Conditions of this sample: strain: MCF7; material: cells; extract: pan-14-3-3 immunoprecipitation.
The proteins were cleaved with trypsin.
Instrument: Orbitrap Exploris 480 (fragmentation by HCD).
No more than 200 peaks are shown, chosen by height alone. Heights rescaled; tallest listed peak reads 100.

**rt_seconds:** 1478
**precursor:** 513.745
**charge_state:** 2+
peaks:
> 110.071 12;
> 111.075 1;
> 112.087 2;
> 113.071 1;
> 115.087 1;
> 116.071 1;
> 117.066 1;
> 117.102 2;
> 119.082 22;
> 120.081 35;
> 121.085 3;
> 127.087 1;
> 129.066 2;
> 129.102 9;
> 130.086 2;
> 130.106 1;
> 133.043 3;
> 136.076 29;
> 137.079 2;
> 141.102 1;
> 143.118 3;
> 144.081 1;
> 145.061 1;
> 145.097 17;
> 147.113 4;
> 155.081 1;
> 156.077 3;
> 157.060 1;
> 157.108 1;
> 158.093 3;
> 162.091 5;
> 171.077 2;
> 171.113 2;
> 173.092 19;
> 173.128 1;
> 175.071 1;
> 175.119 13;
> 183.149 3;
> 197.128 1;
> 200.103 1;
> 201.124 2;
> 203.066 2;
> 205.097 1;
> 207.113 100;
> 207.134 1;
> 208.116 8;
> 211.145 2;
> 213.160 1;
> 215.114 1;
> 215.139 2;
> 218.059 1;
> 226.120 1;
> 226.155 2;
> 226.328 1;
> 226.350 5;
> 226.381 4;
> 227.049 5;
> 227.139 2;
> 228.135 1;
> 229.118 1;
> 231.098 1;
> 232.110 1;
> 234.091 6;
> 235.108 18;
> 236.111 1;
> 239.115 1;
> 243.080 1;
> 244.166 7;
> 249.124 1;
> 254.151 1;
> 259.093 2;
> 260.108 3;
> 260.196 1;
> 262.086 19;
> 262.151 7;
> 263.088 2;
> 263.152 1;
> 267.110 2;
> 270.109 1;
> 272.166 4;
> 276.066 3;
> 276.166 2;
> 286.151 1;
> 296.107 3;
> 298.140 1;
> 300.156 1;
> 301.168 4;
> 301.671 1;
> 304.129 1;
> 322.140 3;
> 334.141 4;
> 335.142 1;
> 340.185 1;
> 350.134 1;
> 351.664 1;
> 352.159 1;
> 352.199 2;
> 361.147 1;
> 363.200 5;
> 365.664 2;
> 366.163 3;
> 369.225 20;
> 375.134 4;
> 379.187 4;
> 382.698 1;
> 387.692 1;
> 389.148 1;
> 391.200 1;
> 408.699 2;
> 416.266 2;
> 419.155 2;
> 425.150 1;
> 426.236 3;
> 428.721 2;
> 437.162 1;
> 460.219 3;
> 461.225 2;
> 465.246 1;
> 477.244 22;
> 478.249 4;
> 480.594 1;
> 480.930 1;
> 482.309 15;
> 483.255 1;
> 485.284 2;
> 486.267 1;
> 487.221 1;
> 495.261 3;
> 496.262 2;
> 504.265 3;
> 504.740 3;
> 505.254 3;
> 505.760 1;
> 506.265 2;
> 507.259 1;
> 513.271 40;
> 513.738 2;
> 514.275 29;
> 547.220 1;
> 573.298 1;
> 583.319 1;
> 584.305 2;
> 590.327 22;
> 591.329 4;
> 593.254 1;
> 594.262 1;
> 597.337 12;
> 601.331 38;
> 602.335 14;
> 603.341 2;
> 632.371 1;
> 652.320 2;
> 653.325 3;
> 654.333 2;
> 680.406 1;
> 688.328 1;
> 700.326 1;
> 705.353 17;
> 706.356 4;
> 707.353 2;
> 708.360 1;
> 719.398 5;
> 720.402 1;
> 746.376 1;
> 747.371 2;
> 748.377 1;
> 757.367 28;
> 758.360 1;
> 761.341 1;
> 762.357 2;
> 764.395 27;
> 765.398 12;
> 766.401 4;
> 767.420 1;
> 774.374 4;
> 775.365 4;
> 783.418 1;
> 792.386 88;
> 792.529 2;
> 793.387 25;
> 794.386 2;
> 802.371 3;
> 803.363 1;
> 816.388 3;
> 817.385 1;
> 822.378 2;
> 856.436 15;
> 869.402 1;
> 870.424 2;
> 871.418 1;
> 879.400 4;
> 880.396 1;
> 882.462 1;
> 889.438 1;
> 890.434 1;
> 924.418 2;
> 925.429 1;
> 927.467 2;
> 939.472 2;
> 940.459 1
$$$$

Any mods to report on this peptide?
Nope.

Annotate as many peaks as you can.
{"112.09": "R-17 immonium", "120.08": "F immonium", "121.09": "F immonium isotope", "157.11": "y1-18", "158.09": "y1-17", "175.07": "internal SD-28", "175.12": "y1", "201.12": "internal DL-28", "203.07": "internal SD", "207.11": "a2", "208.12": "a2 isotope", "228.14": "internal LN", "229.12": "internal DL", "235.11": "b2", "236.11": "b2 isotope", "276.17": "y2", "304.13": "b3-18", "322.14": "b3", "350.13": "internal FSD", "363.20": "y3", "387.69": "y7-18^2", "419.16": "b4-18", "460.22": "y4-17", "461.23": "y4-17 isotope", "477.24": "y4", "478.25": "y4 isotope", "504.74": "prec-18^2", "573.30": "y5-17", "590.33": "y5", "591.33": "y5 isotope", "688.33": "y6-17", "705.35": "y6", "706.36": "y6 isotope", "707.35": "y6 2nd isotope", "708.36": "y6 3rd isotope", "774.37": "y7-18", "775.37": "y7-17", "792.39": "y7", "793.39": "y7 isotope", "794.39": "y7 2nd isotope"}

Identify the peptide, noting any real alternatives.
SFSDLNSTR [0.99]

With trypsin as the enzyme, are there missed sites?
Zero.

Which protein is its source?
Emerin (EMD, P50402), residues 60 to 68.